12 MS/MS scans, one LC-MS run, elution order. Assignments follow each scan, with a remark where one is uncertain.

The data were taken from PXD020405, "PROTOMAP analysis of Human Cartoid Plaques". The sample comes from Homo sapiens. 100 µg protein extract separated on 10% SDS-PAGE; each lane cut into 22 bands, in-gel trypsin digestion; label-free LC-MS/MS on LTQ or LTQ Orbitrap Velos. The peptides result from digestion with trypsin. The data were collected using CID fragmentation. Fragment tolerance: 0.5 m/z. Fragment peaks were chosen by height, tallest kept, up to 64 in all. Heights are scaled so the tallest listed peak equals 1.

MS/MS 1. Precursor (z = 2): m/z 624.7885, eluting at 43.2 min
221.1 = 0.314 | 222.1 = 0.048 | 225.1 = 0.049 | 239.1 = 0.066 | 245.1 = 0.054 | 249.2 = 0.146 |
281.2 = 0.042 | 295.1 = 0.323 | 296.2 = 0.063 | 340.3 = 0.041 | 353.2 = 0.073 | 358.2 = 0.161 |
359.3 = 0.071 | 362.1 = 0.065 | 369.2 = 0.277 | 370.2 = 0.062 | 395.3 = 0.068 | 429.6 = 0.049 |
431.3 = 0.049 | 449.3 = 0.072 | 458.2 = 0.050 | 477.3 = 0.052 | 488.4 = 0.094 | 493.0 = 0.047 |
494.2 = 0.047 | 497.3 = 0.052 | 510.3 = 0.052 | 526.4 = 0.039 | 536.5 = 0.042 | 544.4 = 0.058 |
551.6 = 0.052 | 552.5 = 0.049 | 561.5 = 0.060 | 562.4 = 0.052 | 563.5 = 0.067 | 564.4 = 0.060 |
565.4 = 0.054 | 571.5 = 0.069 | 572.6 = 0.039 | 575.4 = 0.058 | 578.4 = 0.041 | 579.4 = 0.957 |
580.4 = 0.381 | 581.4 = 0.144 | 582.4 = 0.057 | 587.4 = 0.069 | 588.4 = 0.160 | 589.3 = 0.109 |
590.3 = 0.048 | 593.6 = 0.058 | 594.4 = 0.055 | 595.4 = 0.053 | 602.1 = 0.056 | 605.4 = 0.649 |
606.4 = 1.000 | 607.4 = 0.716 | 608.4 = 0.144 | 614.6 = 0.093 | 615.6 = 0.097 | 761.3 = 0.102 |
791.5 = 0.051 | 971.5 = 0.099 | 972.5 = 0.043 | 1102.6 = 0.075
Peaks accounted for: -
Best candidate: unidentified

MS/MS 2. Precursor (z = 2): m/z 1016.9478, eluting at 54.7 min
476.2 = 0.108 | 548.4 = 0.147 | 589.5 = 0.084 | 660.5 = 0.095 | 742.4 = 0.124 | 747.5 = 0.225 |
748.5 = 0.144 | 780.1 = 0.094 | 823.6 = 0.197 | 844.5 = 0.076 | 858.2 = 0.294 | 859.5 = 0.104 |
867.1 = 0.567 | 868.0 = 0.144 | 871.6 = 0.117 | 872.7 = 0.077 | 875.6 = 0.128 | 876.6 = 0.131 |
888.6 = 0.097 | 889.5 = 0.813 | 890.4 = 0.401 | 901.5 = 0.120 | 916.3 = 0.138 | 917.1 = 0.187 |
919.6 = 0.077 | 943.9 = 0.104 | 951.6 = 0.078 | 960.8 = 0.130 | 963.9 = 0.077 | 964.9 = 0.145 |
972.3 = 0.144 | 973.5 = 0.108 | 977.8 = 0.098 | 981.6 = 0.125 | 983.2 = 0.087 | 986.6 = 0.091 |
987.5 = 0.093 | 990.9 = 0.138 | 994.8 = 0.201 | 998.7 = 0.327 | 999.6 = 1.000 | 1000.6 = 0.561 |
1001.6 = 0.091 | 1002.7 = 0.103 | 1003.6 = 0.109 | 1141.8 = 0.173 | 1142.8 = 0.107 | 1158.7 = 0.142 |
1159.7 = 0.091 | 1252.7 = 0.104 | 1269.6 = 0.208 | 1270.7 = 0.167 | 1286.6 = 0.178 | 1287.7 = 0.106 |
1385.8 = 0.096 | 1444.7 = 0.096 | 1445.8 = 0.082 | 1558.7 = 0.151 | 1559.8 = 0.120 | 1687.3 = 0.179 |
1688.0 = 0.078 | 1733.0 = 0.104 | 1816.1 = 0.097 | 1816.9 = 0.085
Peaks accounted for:
ion	m/z
y4	476.2
y5	589.5
y6	660.5
y7	747.5
y8	875.6
y10	1141.8
y11	1269.6
y13	1558.7
y13++	780.1
y14++	823.6
y15++	867.1
b11	1286.6
b13	1444.7
y11-NH3	1252.7
y10 13C	1142.8
y11 13C	1270.7
b11 13C	1287.7
b13 13C	1445.8
y13 13C	1559.8
Best candidate: NSVSSC[+71.0371]DQEHQSALEEAK
Posterior probability: 75%
Other candidates: nothing close

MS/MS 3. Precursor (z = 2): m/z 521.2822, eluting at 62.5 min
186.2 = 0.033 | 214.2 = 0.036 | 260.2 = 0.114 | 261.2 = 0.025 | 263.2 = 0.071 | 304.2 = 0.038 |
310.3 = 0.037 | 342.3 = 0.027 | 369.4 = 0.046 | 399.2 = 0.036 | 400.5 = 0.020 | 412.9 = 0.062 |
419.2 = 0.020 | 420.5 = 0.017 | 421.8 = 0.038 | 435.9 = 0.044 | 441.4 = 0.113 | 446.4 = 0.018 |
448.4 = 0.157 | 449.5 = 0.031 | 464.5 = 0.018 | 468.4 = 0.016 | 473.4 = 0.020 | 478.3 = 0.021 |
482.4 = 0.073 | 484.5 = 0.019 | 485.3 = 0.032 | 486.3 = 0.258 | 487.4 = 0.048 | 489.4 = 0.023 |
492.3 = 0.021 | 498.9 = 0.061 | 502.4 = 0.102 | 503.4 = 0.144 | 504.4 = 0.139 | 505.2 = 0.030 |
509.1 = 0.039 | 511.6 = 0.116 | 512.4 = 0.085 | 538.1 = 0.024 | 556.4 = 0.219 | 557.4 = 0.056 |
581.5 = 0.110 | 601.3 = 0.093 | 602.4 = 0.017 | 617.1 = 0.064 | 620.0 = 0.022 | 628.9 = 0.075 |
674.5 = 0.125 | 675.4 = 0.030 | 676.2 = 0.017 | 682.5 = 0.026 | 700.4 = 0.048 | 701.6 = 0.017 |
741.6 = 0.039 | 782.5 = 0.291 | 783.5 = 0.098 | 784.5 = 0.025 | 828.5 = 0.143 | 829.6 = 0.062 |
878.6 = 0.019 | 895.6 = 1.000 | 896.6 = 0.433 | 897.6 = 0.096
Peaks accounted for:
ion	m/z
y2	261.2
y4	486.3
y5	601.3
y6	700.4
b3	342.3
b4	441.4
b5	556.4
b8	895.6
y4 13C	487.4
b5 13C	557.4
y5 13C	602.4
y6 13C	701.6
b8 13C	896.6
Best candidate: VLEVN[+0.9840]PQNK
Posterior probability: 99%
Other candidates: nothing close
Molecular formula: C45H76N12O16 | Calculated monoisotopic mass: 1040.5502 Da | Bonds covered: 5 of 8 | Taxon: Homo sapiens | Order not fixed by the main ion series: V1-E3, P6-Q7

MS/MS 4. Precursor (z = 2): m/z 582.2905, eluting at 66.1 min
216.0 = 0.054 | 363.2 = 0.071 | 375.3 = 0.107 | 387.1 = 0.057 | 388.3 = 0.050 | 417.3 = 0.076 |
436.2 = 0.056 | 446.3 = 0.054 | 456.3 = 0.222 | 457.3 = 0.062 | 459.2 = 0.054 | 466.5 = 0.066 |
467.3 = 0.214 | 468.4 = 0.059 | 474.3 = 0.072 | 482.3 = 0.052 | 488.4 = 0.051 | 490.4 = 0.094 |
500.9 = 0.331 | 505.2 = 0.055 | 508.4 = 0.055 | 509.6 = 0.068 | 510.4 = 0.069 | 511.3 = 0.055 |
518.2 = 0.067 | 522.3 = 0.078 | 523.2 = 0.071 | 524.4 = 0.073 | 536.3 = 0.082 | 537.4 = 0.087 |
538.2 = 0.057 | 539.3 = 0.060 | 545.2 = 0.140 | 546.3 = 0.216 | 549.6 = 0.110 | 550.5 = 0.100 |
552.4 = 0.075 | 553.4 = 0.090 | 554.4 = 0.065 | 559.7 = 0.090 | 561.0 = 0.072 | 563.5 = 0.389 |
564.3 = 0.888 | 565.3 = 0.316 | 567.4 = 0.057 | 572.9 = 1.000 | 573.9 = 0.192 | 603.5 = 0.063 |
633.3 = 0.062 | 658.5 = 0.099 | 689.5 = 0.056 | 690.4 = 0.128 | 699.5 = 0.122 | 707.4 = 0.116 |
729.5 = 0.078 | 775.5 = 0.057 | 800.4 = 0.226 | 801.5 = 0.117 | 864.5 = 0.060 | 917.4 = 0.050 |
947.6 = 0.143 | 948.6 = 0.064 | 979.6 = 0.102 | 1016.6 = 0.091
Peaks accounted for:
ion	m/z
y3	375.3
y5	603.5
y7	864.5
y8	979.6
y8++	490.4
a4	446.3
b4-H2O or y4-H2O	456.3
y6 or b6	690.4
precursor-H2O++	572.9
Best candidate: ALDC[+71.0371]SEVTVR
Posterior probability: 75%
Other candidates: nothing close

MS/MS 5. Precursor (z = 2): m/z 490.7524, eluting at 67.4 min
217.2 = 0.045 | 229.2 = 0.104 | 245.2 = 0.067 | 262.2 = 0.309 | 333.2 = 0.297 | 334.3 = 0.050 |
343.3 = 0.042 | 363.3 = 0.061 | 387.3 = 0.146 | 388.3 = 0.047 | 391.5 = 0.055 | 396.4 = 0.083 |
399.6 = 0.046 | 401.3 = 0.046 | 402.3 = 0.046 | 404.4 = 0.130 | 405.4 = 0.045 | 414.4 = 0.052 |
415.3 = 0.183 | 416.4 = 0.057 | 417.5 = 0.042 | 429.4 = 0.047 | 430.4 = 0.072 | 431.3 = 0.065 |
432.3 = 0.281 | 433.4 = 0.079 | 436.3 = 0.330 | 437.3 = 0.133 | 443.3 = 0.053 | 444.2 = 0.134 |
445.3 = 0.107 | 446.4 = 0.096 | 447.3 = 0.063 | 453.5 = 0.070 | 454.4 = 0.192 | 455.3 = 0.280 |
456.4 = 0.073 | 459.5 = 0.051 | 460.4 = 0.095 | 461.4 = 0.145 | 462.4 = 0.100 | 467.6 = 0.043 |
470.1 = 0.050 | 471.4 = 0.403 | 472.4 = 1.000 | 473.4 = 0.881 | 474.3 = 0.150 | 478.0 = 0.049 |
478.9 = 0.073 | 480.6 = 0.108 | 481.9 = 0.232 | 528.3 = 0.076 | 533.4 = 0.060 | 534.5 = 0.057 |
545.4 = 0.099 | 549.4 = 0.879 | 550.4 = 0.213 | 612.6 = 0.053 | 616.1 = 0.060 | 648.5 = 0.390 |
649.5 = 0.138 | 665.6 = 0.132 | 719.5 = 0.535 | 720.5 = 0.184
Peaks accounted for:
ion	m/z
y3	436.3
y4	549.4
y5	648.5
y6	719.5
b3	333.2
b4	432.3
b5	545.4
b4-H2O	414.4
b4-NH3	415.3
b5-NH3	528.3
a4	404.4
y2 or b2	262.2
precursor-H2O++	481.9
b4-NH3 13C	416.4
b4 13C	433.4
y3 13C	437.3
y4 13C	550.4
y5 13C	649.5
y6 13C	720.5
Best candidate: FNAVLC[+71.0371]SR
Posterior probability: 70%
Other candidates: nothing close

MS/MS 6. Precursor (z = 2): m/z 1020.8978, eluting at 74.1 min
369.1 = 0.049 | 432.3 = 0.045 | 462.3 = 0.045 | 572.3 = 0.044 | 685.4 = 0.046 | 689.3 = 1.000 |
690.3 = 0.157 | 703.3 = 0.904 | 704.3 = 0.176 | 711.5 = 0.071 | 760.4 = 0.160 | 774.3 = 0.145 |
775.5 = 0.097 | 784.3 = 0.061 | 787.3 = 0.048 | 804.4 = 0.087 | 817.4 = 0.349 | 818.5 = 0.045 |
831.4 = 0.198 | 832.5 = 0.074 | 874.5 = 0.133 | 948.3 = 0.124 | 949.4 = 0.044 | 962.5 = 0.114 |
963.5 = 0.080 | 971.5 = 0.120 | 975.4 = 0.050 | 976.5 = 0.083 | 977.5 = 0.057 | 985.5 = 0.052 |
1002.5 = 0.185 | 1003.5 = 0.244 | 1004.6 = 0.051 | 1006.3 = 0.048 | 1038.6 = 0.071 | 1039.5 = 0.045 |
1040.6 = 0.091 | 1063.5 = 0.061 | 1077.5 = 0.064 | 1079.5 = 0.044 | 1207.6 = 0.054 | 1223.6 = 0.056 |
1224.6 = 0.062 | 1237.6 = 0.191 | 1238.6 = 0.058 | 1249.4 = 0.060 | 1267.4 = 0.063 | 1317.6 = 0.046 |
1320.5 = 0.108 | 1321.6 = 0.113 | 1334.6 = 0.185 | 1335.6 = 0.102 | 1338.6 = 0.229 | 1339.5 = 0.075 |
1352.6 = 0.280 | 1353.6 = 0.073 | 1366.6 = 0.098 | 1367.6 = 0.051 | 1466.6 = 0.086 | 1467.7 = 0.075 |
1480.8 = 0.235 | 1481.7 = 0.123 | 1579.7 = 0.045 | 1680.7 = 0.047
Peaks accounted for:
ion	m/z
y3	432.3
y6	760.4
y7	817.4
y9	1063.5
y10	1223.6
y12	1466.6
y14	1680.7
b10	1224.6
y13-H2O++	774.3
y5 or b6	689.3
b12-H2O or y11-H2O	1334.6
y11 or b12	1352.6
y12 13C	1467.7
Best candidate: SC[+71.0371]VDVNEC[+57.0215]DMGAPC[+57.0215]EQR
Posterior probability: 70%
Other candidates: nothing close

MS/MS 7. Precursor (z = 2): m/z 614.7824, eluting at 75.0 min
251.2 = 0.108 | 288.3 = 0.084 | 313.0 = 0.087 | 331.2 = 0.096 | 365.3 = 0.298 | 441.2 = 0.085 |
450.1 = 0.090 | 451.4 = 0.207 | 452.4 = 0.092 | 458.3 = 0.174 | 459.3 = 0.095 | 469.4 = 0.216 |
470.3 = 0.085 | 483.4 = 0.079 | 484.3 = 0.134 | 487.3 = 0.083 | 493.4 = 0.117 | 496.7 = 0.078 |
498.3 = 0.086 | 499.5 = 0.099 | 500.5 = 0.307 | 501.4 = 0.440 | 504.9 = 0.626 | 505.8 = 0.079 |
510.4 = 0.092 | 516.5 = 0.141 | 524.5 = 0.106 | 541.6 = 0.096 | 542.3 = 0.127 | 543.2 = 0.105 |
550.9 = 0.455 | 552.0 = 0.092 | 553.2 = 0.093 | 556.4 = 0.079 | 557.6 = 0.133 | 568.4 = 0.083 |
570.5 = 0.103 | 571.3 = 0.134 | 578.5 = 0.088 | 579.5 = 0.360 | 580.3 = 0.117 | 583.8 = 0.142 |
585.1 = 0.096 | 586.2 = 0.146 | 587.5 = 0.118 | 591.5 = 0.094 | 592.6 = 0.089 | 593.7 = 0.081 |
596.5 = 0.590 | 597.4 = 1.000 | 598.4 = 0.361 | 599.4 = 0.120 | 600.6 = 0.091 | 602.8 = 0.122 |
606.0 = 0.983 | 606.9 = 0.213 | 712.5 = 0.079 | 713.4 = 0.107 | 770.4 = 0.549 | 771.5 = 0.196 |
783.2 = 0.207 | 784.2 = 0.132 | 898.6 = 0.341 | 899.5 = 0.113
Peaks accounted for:
ion	m/z
y2	288.3
y3	451.4
y5	713.4
y6	770.4
y7	898.6
y8++	493.4
y9++	550.9
y10++	579.5
b4	331.2
b5-H2O	441.2
b6-H2O	498.3
precursor-H2O++	606.0
y6 13C	771.5
y7 13C	899.5
Best candidate: AGN[+0.9840]SQGDFYIR
Posterior probability: 98%
Other candidates: nothing close
Molecular formula: C53H77N15O19 | Calculated monoisotopic mass: 1227.5520 Da | Bonds covered: 8 of 10 | Taxon: Homo sapiens | Order not fixed by the main ion series: D7-F8, I10-R11

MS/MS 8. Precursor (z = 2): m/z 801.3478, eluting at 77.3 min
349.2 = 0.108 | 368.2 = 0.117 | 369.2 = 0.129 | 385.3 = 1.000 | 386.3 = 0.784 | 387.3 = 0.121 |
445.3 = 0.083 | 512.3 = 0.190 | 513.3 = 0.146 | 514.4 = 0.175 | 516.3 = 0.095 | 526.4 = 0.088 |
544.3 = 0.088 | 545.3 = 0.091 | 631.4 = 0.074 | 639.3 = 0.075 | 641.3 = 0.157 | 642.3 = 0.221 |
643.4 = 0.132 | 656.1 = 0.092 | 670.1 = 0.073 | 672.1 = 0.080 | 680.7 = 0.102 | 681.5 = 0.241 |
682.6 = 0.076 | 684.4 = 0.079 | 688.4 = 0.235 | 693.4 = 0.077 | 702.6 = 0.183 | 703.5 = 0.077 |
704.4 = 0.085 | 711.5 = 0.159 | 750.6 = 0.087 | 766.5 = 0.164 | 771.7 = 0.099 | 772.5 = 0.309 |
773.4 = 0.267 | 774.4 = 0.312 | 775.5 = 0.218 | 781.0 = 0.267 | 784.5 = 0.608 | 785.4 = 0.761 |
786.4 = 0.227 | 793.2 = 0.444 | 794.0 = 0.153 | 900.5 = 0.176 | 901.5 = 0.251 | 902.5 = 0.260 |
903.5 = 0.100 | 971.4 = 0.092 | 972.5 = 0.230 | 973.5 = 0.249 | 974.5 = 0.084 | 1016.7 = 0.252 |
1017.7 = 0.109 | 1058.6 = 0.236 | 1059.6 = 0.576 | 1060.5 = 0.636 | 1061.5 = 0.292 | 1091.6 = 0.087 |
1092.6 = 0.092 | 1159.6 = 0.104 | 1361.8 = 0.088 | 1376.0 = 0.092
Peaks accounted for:
ion	m/z
y2	349.2
y3	512.3
y4	641.3
y5	772.5
y6	900.5
y7	971.4
y8	1058.6
y11++	680.7
b4	445.3
b5	544.3
b6	631.4
b7	702.6
b5-H2O	526.4
b7-H2O	684.4
a5	516.3
b7 13C	703.5
Best candidate: LESDVSAQMEYC[+57.0215]R[+14.0157]
Posterior probability: 35%
Other candidates: nothing close

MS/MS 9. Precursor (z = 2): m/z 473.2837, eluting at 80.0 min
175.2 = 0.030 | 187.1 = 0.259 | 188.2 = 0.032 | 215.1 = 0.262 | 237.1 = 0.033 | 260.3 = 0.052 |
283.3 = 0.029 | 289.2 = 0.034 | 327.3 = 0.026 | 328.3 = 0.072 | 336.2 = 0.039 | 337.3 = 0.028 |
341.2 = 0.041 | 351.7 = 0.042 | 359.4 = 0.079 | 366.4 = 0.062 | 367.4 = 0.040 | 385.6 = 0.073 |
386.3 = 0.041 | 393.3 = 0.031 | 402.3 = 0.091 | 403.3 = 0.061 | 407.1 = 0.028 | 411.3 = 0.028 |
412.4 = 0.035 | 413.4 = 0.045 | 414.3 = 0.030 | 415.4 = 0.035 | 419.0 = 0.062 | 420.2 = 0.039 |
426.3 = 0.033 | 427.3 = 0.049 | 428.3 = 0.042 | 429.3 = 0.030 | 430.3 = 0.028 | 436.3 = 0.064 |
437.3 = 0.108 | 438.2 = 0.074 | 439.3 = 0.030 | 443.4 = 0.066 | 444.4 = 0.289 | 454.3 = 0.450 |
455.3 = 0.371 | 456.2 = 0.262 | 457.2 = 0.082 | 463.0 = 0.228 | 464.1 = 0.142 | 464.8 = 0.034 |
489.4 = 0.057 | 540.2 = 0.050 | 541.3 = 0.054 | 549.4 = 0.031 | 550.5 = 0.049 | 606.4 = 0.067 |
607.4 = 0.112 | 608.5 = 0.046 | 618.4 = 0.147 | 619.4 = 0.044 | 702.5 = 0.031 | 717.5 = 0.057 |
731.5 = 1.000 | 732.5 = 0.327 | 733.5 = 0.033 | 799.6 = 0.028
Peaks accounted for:
ion	m/z
y1	175.2
y2	289.2
y3	402.3
precursor-H2O++	463.0
Best candidate: DRLRINR selected as M+3
Posterior probability: 70%
Other candidates: TLLETLQK (prob. 5%)

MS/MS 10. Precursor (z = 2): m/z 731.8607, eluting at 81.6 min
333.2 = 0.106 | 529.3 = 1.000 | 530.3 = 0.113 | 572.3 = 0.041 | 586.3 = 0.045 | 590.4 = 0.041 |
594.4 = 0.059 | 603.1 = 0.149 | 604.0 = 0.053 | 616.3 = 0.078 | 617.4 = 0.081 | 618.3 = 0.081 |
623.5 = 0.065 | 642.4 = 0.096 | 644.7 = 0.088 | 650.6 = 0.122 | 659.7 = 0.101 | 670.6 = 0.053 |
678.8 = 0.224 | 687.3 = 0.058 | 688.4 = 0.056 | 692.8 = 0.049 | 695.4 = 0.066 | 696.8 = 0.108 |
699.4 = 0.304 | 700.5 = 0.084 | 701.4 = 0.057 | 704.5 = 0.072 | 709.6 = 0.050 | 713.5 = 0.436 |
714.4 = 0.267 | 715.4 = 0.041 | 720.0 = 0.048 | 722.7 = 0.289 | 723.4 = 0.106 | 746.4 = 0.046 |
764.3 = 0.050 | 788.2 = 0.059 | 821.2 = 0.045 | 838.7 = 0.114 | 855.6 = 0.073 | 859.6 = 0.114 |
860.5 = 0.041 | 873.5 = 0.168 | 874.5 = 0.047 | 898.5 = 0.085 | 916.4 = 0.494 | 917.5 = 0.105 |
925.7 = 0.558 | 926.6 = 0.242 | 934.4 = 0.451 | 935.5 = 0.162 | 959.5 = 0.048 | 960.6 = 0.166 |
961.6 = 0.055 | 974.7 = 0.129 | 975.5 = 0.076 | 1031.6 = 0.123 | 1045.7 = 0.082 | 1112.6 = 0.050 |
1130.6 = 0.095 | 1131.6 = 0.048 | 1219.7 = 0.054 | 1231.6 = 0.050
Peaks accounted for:
ion	m/z
y3	333.2
y5	529.3
y6	642.4
y7	699.4
y8	873.5
y9	974.7
y10	1045.7
b7	764.3
b8	821.2
b9	934.4
b10	1031.6
b11	1130.6
b12	1231.6
b6-H2O	572.3
b7-H2O	746.4
b9-H2O	916.4
b11-H2O	1112.6
precursor-H2O++	722.7
y5 13C	530.3
y7 13C	700.5
y8 13C	874.5
b9-H2O 13C	917.5
b9 13C	935.5
y9 13C	975.5
b11 13C	1131.6
Best candidate: GSLC[+57.0215]ATC[+71.0371]GLPVTGR
Posterior probability: 90%
Other candidates: nothing close
Molecular formula: C59H103N19O20S2 | Calculated monoisotopic mass: 1461.7068 Da | Bonds covered: 9 of 13 | Taxon: Homo sapiens | Order not fixed by the main ion series: G1-C4, G13-R14

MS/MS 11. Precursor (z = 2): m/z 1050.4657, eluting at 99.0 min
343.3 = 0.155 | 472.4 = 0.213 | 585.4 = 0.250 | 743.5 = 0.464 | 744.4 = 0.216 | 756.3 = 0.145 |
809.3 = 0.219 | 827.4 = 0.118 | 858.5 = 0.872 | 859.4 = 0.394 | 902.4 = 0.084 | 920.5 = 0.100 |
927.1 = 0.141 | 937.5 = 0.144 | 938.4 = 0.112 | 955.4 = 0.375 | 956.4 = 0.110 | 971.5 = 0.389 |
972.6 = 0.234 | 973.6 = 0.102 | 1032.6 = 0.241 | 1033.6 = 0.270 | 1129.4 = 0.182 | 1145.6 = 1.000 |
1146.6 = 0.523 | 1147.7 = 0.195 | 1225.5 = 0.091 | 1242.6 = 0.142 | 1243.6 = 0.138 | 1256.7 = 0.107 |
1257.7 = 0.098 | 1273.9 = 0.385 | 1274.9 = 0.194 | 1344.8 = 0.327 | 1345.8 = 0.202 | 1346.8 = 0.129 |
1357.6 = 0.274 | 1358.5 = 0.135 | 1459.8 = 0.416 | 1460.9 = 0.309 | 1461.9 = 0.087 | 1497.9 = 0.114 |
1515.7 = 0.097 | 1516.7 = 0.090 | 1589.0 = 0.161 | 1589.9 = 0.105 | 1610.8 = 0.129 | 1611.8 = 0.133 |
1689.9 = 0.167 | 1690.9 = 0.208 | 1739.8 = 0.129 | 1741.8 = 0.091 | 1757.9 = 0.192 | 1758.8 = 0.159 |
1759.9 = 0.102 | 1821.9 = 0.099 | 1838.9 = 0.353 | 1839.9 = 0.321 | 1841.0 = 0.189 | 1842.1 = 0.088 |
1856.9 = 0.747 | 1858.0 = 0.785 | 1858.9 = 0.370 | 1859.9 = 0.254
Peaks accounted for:
ion	m/z
y3	343.3
y4	472.4
y5	585.4
y7	743.5
y8	858.5
y9	971.5
y10	1145.6
y11	1273.9
y12	1344.8
y13	1459.8
y15	1689.9
y16++	927.1
b6	756.3
b7	827.4
b8	955.4
b9	1129.4
b10	1242.6
b11	1357.6
b13	1515.7
b16	1856.9
y11-NH3	1256.7
b7-H2O	809.3
b8-H2O	937.5
b10-NH3	1225.5
b14-H2O	1610.8
b15-H2O	1739.8
y7 13C	744.4
y8 13C	859.4
b8 13C	956.4
y9 13C	972.6
y10 13C	1146.6
b10 13C	1243.6
y11-NH3 13C	1257.7
y11 13C	1274.9
y12 13C	1345.8
b11 13C	1358.5
y13 13C	1460.9
b13 13C	1516.7
b14-H2O 13C	1611.8
y15 13C	1690.9
b16 13C	1858.0
Best candidate: C[+57.0215]SYTEDAQC[+71.0371]IDGTIEVPK
Posterior probability: 90%
Other candidates: nothing close
Molecular formula: C87H138N22O34S2 | Calculated monoisotopic mass: 2098.9187 Da | Bonds covered: 13 of 17 | Taxon: Homo sapiens | Order not fixed by the main ion series: C1-S2, T4-E5, G12-T13, P17-K18

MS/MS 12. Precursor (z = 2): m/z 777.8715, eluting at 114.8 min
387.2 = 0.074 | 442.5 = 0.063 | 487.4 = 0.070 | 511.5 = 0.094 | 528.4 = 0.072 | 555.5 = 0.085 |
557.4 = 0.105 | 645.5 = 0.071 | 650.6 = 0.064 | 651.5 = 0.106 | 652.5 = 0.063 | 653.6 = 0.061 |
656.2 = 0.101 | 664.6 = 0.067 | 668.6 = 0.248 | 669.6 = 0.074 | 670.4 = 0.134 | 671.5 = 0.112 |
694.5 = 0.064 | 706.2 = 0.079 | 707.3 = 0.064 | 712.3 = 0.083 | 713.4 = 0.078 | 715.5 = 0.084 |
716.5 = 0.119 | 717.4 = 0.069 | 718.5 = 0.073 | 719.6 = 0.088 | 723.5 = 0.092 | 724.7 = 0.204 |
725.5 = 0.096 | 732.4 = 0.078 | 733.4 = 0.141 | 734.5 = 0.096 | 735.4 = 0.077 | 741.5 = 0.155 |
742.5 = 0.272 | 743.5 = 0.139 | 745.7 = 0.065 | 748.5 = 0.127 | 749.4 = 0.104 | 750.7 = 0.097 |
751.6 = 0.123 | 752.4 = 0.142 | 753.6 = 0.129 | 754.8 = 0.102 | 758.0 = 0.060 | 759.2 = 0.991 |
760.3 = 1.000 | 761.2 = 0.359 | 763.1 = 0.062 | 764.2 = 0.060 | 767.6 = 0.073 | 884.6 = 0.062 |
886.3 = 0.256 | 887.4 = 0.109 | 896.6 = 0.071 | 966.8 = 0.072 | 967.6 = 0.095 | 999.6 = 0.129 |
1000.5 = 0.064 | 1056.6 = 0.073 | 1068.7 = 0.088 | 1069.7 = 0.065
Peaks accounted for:
ion	m/z
y6	670.4
y8	886.3
y9	999.6
b4	442.5
b5	555.5
b6	668.6
b8	884.6
b6-H2O	650.6
b6-NH3	651.5
b6 13C	669.6
y8 13C	887.4
y9 13C	1000.5
Best candidate: LDNVLLDTYQDASS selected as M+1
Posterior probability: 55%
Other candidates: nothing close